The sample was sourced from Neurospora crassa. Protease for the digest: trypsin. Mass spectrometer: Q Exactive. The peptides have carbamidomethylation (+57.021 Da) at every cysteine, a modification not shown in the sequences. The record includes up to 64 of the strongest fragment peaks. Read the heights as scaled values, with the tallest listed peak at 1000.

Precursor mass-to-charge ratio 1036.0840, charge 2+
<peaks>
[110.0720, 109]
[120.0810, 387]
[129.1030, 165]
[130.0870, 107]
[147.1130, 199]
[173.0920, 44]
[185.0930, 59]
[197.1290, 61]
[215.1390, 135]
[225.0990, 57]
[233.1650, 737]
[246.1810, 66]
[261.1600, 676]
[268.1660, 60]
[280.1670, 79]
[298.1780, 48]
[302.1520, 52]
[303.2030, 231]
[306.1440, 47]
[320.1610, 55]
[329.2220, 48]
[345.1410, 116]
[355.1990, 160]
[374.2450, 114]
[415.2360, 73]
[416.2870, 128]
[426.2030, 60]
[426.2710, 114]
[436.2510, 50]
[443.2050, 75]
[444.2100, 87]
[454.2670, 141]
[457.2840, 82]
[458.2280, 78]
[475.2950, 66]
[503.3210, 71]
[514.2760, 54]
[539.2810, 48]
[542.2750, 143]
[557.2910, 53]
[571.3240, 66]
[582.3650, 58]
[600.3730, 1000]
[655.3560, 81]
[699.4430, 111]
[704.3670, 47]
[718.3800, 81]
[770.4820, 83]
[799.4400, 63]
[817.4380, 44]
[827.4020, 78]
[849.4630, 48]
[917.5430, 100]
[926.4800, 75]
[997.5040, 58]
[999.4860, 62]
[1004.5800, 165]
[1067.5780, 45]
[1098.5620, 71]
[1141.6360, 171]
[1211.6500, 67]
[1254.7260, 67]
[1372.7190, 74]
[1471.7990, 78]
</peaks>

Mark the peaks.
y1 +K (147.1130) | y2 +V (246.1810) | y3 +G (303.2030) | y4 +L (416.2870) | y5 +S (503.3210) | y6 +P (600.3730) | y7 +V (699.4430) | y8 +A (770.4820) | y9 +F (917.5430) | y10 +S (1004.5800) | y11 +H (1141.6360) | y11²⁺ (571.3240) | y12 +I (1254.7260) | y17²⁺ (849.4630) | b2 +FI (261.1600) | b3 +I (374.2450) | b4 +T (475.2950) | b7 +AGD (718.3800) | b8 +V (817.4380) | b10 +IH (1067.5780) | b13 +SFA (1372.7190) | b14 +V (1471.7990) | y1-H2O (129.1030) | y1-NH3 (130.0870) | y6-H2O (582.3650) | b4-H2O (457.2840) | b8-H2O (799.4400) | a2 (233.1650) | internal TA (173.0920) | internal PS (185.0930) | internal VP (197.1290) | internal IT (215.1390) | internal HS (225.0990) | internal AVP (268.1660) | internal PSL-H2O (280.1670) | internal PSL (298.1780) | internal SFA (306.1440) | internal TAGD (345.1410) | internal AVPS (355.1990) | internal FAVP (415.2360) | internal HSFA (443.2050) | internal PSLGV (454.2670) | imm H (110.0720) | imm F (120.0810)

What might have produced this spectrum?
FIITAGDVIHSFAVPSLGVK
ID confidence: 99%
Close rivals: -

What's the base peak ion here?
The m/z 600.3730 peak is y6, meaning the last 6 residues (PSLGVK), charge 1+.